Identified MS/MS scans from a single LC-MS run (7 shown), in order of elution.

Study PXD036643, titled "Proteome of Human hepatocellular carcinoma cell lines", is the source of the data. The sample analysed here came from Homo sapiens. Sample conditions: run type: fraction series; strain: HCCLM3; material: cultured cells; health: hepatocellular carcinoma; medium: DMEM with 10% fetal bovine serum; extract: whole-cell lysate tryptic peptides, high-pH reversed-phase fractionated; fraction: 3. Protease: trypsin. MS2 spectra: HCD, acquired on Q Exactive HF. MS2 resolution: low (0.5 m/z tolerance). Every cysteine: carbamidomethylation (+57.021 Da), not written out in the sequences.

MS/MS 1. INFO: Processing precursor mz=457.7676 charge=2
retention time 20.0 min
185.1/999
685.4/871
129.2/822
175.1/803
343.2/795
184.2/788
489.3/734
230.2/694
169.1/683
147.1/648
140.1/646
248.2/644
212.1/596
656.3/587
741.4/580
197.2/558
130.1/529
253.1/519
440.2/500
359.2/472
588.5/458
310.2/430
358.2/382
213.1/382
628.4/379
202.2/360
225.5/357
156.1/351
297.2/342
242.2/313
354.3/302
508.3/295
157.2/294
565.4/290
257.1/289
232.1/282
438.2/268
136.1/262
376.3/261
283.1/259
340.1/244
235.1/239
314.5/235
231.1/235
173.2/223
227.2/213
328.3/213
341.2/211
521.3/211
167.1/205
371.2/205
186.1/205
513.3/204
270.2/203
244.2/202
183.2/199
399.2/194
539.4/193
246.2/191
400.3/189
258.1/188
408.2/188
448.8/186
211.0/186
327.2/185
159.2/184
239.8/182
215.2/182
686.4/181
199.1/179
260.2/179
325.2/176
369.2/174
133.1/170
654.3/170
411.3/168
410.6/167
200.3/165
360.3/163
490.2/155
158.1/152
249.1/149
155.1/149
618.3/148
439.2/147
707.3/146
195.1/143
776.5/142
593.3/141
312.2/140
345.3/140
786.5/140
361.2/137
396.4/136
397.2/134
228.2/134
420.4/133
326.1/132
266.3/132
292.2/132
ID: QTPVLQTK 99%
PTMs: none | Backbone bonds with an ion: 7 of 7 | Organism: Homo sapiens
Ions assigned: 129.2: y1-H2O | 147.1: y1 | 202.2: a2 | 212.1: b2-H2O | 230.2: b2 | 248.2: y2 | 327.2: b3 | 343.2: y6^2+ | 376.3: y3 | 408.2: b4-H2O | 448.8: precursor-H2O^2+ | 489.3: y4 | 490.2: y4 M+1 | 521.3: b5-H2O | 539.4: b5 | 588.5: y5 | 685.4: y6 | 686.4: y6 M+1 | 786.5: y7

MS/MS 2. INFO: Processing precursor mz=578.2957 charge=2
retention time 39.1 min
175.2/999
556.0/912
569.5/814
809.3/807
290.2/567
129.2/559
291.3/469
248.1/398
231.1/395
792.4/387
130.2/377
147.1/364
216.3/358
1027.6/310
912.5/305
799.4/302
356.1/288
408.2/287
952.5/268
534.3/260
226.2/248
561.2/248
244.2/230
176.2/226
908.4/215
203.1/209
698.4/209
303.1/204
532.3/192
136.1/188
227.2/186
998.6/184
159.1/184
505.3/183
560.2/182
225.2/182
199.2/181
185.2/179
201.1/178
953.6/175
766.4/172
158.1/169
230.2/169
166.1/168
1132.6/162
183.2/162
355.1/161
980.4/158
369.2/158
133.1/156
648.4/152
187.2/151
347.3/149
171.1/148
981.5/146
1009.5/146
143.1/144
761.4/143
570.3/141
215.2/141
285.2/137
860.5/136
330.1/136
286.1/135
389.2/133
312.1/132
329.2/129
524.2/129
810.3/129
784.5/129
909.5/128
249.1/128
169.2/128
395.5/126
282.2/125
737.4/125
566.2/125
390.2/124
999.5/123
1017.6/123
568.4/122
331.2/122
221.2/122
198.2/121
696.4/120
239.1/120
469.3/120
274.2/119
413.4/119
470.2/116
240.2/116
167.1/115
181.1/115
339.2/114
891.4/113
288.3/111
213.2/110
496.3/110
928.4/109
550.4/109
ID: QDLTTLDVTK, carrying a sodium ion in place of a proton (+21.982 Da) at an undetermined site 90%
Ions assigned: 129.2: y1-H2O | 147.1: y1 | 226.2: b2-H2O | 230.2: y2-H2O | 231.1: y2-NH3 | 244.2: b2 | 248.1: y2 | 329.2: a3 or y3-H2O | 339.2: b3-H2O | 347.3: y3 | 569.5: precursor-H2O^2+ | 698.4: y6 | 799.4: y7 | 809.3: b7 | 810.3: b7 M+1 | 891.4: b8-NH3 | 908.4: b8 | 909.5: b8 M+1 | 912.5: y8 | 1009.5: b9 | 1027.6: y9

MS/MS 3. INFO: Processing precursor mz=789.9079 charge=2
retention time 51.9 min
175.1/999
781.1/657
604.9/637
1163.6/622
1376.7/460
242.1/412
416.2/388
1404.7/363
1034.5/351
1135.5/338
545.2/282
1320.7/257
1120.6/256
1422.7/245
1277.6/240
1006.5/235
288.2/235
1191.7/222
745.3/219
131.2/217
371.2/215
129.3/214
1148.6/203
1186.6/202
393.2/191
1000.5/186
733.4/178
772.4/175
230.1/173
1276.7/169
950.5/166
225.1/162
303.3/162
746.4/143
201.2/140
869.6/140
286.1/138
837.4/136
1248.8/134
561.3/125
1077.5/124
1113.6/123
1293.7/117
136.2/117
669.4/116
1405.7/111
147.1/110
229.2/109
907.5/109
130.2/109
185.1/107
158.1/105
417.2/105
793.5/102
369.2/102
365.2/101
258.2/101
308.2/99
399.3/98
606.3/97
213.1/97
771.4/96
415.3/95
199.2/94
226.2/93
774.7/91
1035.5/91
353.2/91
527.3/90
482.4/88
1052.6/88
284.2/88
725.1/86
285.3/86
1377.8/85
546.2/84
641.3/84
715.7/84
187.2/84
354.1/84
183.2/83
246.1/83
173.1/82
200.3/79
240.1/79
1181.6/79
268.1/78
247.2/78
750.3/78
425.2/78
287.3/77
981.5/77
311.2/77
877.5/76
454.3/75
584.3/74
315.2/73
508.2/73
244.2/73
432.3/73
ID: LQEAGILSAEELQR plus a sodium ion in place of a proton (+21.982 Da), site not determined 90%
Organism: Homo sapiens
Ions assigned: 158.1: y1-NH3 | 175.1: y1 | 225.1: b2-NH3 | 242.1: b2 | 286.1: y2-NH3 | 303.3: y2 | 365.2: a3 | 393.2: b3 | 416.2: y3 | 417.2: y3 M+1 | 527.3: y4-H2O | 545.2: y4 | 546.2: y4 M+1 | 606.3: a6 | 669.4: y12^2+ | 733.4: y13^2+ | 745.3: y6 | 781.1: precursor-H2O^2+ | 877.5: a9 | 1034.5: b10 | 1035.5: b10 M+1 | 1135.5: a11 | 1163.6: b11 | 1186.6: y11 | 1276.7: b12 | 1320.7: y12-NH3 | 1376.7: a13 | 1404.7: b13 | 1405.7: b13 M+1

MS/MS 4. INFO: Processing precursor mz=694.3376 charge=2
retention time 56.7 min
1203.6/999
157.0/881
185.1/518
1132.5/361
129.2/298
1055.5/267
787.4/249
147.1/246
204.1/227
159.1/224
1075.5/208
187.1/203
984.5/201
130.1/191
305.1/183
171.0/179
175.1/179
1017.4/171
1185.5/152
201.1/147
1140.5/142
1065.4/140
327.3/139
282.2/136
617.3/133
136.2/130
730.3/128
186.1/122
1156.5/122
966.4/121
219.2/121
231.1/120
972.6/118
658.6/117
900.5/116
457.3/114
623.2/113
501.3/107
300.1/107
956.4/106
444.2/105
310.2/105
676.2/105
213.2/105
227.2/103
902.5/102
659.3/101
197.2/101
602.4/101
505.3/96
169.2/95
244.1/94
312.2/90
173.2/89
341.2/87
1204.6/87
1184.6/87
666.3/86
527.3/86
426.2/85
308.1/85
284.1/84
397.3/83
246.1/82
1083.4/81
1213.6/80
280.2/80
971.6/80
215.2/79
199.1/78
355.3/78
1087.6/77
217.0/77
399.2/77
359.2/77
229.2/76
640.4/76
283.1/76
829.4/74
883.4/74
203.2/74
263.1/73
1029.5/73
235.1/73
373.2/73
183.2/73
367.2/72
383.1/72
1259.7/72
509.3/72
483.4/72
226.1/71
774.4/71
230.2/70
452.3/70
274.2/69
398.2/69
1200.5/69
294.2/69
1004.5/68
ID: ALADDDFLTVTGK, carrying a sodium ion in place of a proton (+21.982 Da) at an undetermined site 90%
Organism: Homo sapiens
Ions assigned: 129.2: y1-H2O | 147.1: y1 | 157.0: a2 | 185.1: b2 | 187.1: y2-NH3 | 204.1: y2 | 305.1: y3 | 505.3: y5 | 509.3: y9^2+ | 602.4: y11^2+ | 623.2: b6 | 883.4: b8 | 902.5: y8 | 956.4: a9 | 966.4: b9-H2O | 984.5: b9 | 1017.4: y9 | 1055.5: a10 | 1065.4: b10-H2O | 1083.4: b10 | 1132.5: y10 | 1184.6: b11 | 1185.5: y11-H2O | 1203.6: y11 | 1204.6: y11 M+1 | 1213.6: a12

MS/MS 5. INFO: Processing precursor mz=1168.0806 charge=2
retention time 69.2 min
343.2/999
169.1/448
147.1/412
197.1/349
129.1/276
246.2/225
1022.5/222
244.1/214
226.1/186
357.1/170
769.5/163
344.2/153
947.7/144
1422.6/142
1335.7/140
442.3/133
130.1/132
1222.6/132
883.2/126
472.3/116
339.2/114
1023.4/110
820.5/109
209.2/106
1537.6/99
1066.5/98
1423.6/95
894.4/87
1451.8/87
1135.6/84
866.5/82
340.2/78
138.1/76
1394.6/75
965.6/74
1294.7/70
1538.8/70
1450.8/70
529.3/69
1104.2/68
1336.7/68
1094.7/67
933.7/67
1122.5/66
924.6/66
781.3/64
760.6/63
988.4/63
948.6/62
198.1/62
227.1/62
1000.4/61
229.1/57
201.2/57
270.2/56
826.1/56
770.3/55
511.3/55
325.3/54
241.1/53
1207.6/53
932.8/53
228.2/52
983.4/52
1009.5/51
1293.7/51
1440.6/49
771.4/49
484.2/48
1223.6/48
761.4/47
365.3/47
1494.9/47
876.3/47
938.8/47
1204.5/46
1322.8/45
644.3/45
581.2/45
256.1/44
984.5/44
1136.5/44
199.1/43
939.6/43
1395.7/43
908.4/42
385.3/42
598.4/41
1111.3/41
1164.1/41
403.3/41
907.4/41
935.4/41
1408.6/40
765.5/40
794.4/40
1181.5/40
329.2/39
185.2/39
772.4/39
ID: DKLDGNELDLSLSDLNEVPVK with a sodium ion in place of a proton (+21.982 Da); the site is not settled 90%
Organism: Homo sapiens
Ions assigned: 129.1: y1-H2O | 147.1: y1 | 226.1: b2-H2O | 229.1: y2-NH3 | 244.1: b2 | 246.2: y2 | 325.3: y3-H2O | 329.2: a3 | 339.2: b3-H2O | 343.2: y3 | 357.1: b3 | 442.3: y4 | 472.3: b4 | 511.3: b5-H2O | 529.3: b5 | 769.5: b14^2+ | 772.4: b7 | 883.2: b16^2+ | 947.7: b17^2+ | 983.4: y9-NH3 | 1000.4: y9 | 1022.5: b9 | 1023.4: b9 M+1 | 1135.6: b10 | 1136.5: b10 M+1 | 1204.5: b11-H2O | 1222.6: b11 | 1223.6: b11 M+1 | 1335.7: b12 | 1336.7: b12 M+1 | 1394.6: a13 | 1422.6: b13 | 1423.6: b13 M+1 | 1450.8: y13 | 1537.6: b14 | 1538.8: b14 M+1

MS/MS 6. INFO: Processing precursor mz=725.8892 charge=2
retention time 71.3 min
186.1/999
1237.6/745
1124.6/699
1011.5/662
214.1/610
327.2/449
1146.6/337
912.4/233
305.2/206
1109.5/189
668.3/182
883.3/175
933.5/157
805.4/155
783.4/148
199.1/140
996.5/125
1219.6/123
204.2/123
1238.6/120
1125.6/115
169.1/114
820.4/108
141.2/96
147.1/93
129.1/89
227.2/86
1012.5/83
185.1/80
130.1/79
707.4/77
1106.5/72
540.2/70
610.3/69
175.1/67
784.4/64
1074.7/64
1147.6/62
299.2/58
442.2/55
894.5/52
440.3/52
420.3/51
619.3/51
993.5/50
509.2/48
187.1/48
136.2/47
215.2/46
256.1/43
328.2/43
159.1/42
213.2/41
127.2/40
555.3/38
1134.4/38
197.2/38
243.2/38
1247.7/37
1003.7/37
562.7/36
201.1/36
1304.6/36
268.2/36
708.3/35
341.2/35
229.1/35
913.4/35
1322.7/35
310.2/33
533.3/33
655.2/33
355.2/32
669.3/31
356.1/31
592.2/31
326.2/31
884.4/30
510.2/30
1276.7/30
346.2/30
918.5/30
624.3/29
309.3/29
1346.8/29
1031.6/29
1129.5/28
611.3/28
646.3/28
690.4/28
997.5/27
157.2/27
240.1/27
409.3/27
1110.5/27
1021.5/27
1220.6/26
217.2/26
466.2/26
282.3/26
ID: NVLIVEDIIDTGK plus a sodium ion in place of a proton (+21.982 Da), site not determined 90%
Organism: Homo sapiens
Ions assigned: 129.1: y1-H2O | 147.1: y1 | 186.1: a2 | 197.2: b2-NH3 | 204.2: y2 | 214.1: b2 | 299.2: a3 | 305.2: y3 | 309.3: b3-H2O | 310.2: b3-NH3 | 327.2: b3 | 420.3: y4 | 440.3: b4 | 533.3: y5 | 619.3: y11^2+ | 646.3: y6 | 668.3: b6 | 669.3: b6 M+1 | 783.4: y7 | 784.4: y7 M+1 | 805.4: b7 | 894.5: y8-H2O | 912.4: y8 | 913.4: y8 M+1 | 918.5: b8 | 993.5: y9-H2O | 1011.5: y9 | 1012.5: y9 M+1 | 1031.6: b9 | 1106.5: y10-H2O | 1124.6: y10 | 1125.6: y10 M+1 | 1129.5: b10-NH3 | 1146.6: b10 | 1147.6: b10 M+1 | 1219.6: y11-H2O or a11 | 1237.6: y11 | 1238.6: y11 M+1 | 1247.7: b11 | 1276.7: a12 | 1304.6: b12

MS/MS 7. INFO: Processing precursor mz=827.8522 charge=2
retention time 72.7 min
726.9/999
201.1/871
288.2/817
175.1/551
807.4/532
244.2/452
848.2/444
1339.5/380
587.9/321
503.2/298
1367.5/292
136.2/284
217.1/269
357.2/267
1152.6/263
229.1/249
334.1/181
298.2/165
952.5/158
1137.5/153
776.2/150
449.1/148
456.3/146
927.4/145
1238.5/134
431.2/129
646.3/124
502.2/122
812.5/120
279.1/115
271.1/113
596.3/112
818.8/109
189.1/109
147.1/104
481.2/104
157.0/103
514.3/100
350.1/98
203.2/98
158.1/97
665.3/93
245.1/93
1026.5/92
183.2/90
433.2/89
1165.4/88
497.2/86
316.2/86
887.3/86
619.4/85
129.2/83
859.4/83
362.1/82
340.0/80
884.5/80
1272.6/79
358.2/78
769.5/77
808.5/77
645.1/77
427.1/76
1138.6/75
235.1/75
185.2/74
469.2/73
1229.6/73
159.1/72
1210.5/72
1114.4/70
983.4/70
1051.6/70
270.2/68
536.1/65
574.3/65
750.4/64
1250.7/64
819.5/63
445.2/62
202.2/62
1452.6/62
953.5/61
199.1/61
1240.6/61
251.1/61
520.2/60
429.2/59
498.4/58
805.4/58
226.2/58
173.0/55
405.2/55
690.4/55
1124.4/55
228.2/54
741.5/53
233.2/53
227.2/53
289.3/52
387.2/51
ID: SDYDMVDYLNELR with a sodium ion in place of a proton (+21.982 Da); the site is not settled 90%
Organism: Homo sapiens
Ions assigned: 136.2: imm Y | 157.0: y1-H2O | 175.1: y1 or a2 | 203.2: b2 | 270.2: y2-H2O | 271.1: y2-NH3 | 288.2: y2 | 503.2: b4 | 514.3: y4-NH3 | 726.9: y11^2+ | 807.4: y6 | 808.5: y6 M+1 | 818.8: precursor-H2O^2+ | 848.2: b7 | 983.4: a8 | 1124.4: b9 | 1152.6: y9 | 1210.5: a10 | 1238.5: b10 | 1272.6: y10-NH3 | 1339.5: a11 | 1367.5: b11